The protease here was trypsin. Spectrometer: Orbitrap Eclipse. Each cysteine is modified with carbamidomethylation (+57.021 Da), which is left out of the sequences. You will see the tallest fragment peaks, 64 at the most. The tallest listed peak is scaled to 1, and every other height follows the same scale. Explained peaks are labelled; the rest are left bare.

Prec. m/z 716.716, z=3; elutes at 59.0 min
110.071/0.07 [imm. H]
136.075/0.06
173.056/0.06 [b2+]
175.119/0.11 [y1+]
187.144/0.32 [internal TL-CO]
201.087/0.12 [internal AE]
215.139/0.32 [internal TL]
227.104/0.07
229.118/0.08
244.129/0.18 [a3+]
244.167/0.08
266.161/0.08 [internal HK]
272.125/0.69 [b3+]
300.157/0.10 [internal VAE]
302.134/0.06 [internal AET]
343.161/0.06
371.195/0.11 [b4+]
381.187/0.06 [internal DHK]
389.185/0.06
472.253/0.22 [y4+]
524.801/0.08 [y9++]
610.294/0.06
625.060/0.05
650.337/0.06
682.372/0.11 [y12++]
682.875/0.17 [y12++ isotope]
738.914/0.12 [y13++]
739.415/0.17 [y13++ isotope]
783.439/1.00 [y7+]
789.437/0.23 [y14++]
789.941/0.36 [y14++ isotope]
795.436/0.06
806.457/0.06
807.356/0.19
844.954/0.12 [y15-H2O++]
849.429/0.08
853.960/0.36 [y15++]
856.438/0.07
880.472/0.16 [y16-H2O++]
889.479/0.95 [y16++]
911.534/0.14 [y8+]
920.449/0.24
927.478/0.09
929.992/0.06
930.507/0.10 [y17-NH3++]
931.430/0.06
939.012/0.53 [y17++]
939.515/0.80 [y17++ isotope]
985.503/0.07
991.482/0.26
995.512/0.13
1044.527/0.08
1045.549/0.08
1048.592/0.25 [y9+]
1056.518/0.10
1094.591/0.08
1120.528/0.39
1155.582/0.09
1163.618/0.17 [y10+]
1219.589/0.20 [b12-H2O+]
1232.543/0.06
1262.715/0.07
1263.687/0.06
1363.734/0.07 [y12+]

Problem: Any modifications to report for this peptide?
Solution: No modifications to list.

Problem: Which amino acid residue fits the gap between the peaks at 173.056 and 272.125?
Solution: Between the peaks lies a gap of 99.069, matching valine (V), for which the residue mass is 99.068.

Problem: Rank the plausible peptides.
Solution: DGVVAETLTVDHKPTIPAER
Estimated confidence: firm, 99%